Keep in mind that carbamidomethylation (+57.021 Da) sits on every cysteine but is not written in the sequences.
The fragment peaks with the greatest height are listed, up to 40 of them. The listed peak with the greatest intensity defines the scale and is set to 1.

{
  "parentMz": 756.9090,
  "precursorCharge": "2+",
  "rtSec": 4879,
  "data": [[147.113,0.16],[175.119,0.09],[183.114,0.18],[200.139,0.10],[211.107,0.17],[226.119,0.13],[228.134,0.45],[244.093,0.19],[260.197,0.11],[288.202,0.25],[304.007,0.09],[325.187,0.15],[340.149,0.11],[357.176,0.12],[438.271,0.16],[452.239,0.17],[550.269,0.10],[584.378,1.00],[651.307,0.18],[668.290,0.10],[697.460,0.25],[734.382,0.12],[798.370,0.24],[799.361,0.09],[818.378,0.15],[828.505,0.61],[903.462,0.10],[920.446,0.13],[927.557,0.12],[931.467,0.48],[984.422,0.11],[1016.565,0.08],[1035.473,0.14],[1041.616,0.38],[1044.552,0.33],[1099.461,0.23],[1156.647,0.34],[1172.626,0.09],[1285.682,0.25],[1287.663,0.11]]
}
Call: LNEDGGVMLPQVLK
Match confidence: 99%
Alternative assignments: none found
Modified residues: none; Elemental formula: C66H113N17O21S; Monoisotopic mass: 1511.8018 Da; Share of listed intensity explained: 57%; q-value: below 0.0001; Protein: DNA mismatch repair protein (MSH6, A0AAA9SZP1); Location: 664-677; Species: Bos taurus; Observed mass: 1511.803 Da
Annotation: 147.113 y1 | 200.139 a2 | 211.107 b2-17 | 226.119 int. PQ | 228.134 b2 | 244.093 int. NE | 260.197 y2 | 325.187 int. PQV | 340.149 b3-17 | 357.176 b3 | 438.271 int. LPQV | 584.378 y5 | 668.290 b7-17 | 697.460 y6 | 828.505 y7 | 1041.616 y10 | 1156.647 y11 | 1285.682 y12
Probable second peptide in the scan: CSVIRDSLLQDGEFTM(ox)DLR (3+), giving 175.119 y1 | 288.202 y2 | 550.269 y4 | 818.378 b7 | 931.467 b8 | 1044.552 b9

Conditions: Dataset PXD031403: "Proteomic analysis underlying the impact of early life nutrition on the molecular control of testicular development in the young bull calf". Species: Bos taurus. Proteins were digested with trypsin. Acquisition details: instrument Q Exactive, fragmentation HCD.